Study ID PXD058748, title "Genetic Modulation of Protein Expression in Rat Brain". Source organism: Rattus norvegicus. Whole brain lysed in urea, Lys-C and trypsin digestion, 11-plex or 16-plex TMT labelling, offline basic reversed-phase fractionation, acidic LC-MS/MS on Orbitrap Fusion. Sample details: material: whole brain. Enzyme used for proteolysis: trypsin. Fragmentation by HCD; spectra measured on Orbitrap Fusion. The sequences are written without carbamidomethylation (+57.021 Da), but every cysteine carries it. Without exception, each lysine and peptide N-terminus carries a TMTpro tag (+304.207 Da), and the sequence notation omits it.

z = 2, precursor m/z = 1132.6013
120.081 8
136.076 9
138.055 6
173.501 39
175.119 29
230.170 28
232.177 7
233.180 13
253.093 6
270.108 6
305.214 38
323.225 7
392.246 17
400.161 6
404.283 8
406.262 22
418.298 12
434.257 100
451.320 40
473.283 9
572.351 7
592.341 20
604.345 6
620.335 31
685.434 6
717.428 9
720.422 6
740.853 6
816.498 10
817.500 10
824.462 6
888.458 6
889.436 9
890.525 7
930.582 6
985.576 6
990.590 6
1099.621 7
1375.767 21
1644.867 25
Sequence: EWPGDLYNNSVIVQAVR (99%)
Modifications: only the fixed ones
Formula: C96[13C]7H159N25[15N]2O30
Precursor mass error: -1.8 ppm
Matched intensity: 56%
Cleavages seen: 9 of 16
Order not shown by the fragments: P3-D5, L6-Y7, N9-V11, Q14-V16
Labelled peaks: 136.076 is immonium Y, 175.119 is y1, 270.108 is int. PGD, 305.214 is intact tag, 406.262 is a1, 434.257 is b1, 473.283 is y4, 572.351 is y5, 592.341 is a2, 620.335 is b2, 685.434 is y6, 889.436 is b5, 985.576 is y9, 1099.621 is y10, 1375.767 is y12, 1644.867 is y15